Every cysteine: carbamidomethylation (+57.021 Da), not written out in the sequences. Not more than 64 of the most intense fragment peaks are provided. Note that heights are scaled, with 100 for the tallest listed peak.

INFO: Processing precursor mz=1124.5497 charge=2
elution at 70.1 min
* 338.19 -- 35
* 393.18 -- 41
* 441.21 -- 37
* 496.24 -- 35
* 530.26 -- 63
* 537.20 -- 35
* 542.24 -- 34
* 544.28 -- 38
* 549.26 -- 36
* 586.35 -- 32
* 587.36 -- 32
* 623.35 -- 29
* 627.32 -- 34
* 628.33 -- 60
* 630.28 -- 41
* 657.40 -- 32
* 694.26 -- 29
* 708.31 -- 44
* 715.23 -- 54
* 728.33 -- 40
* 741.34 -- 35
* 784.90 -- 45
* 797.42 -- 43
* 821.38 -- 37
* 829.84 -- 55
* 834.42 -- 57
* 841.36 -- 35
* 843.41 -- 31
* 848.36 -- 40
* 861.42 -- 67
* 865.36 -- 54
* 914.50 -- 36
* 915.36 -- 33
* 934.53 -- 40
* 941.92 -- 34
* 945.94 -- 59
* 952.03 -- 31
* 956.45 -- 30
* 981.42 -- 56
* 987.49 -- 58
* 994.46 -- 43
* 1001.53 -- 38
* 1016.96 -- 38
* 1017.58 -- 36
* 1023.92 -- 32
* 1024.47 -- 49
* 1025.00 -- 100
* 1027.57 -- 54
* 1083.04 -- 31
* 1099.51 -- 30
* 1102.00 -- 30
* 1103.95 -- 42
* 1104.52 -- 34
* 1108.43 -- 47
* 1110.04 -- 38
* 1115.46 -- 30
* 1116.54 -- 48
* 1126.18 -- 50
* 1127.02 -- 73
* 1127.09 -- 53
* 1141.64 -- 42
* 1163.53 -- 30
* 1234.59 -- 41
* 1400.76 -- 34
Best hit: SLHEYMSMELLQEAGVSVPK [55%]
Measured neutral mass: 2247.085 Da
Peak labels: y_10 1027.57, y_18^2 1024.47, b_9 1108.43, b_18-NH3^2 994.46, b_5 630.28, b_7 848.36, y_9 914.50, y_13 1400.76, y_6 586.35, y_7 657.40

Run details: The material is from Homo sapiens. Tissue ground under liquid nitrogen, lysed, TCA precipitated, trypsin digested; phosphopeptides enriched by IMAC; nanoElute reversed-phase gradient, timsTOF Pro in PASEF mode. Recorded for this sample: material: esophagogastric junction tissue. Peptides were produced with trypsin as the protease.